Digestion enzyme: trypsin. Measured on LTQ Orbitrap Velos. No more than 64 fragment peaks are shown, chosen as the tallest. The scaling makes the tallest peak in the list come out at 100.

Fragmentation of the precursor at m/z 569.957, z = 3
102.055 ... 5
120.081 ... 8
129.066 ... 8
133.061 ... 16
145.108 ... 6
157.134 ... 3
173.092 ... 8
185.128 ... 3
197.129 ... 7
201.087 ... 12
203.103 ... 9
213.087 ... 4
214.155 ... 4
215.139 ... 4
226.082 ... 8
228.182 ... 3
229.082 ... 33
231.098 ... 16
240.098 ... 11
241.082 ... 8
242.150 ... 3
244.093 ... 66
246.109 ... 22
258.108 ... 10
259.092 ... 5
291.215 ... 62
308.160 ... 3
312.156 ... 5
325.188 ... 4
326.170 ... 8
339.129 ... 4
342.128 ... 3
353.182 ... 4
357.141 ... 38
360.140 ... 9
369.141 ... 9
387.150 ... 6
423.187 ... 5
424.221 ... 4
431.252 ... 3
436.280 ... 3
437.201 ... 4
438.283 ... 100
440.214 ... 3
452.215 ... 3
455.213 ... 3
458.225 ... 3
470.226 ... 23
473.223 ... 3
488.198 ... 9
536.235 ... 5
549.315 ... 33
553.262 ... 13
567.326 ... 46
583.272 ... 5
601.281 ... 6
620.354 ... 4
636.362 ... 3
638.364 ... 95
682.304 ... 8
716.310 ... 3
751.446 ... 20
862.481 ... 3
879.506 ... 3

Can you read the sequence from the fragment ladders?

The precursor at m/z 569.957, charge 3+, has a neutral mass of 1706.849 Da.

y ladder, read from the C-terminal end, beginning with water plus a proton (19.018):
y1 291.215: +272.197 = K(+144.10)
y2 438.283: +147.068 = F
y3 567.326: +129.043 = E
y4 638.364: +71.038 = A
y5 751.446: +113.082 = L/I
y6 879.506: +128.060 = Q
Taking the last y ion from MH+ leaves 828.35 = an unread stretch

The b ions, taken from the N-terminus, build up from a proton (1.007):
b2 229.082: +228.075 = a mass that would fit M + P, or N + N
b3 357.141: +128.059 = Q
b4 470.226: +113.085 = L/I

The complement of y 879.506 lies 359.13 from b 470.226: an unread stretch

Sequence with mass gaps: [228.075]QL[359.13]QLAEFK[+144.1021]. Leu and Ile weigh the same, so both are written L.

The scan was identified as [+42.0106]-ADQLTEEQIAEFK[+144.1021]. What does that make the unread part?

Gap 228.075 -> [+42.0106]-AD (228.075)
Gap 359.13 -> TEE (359.133)
Total: 1706.848 Da calculated, 1706.849 Da from the precursor.

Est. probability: 0.99
Interpreted peaks:
  291.215 y1
  438.283 y2
  567.326 y3
  638.364 y4
  751.446 y5
  879.506 y6
  229.082 b2
  357.141 b3
  470.226 b4
  549.315 y3-18
  620.354 y4-18
  862.481 y6-17
  431.252 y6-18^2+
  339.129 b3-18
  452.215 b4-18
  553.262 b5-18
  682.304 b6-18
  201.087 a2
  157.134 internal IA-28
  185.128 internal IA
  197.129 internal LT-18
  203.103 internal TE-28
  213.087 internal TE-18
  214.155 internal QL-28
  215.139 internal LT
  231.098 internal TE
  240.098 internal EQ-18
  241.082 internal EE-18
  242.150 internal QL
  244.093 internal DQ
  258.108 internal EQ
  259.092 internal EE
  342.128 internal TEE-18
  360.140 internal TEE
  369.141 internal EEQ-18
  387.150 internal EEQ
  458.225 internal DQLT
  473.223 internal LTEE
  488.198 internal TEEQ
  102.055 imm(E)
  120.081 imm(F)
  145.108 intact tag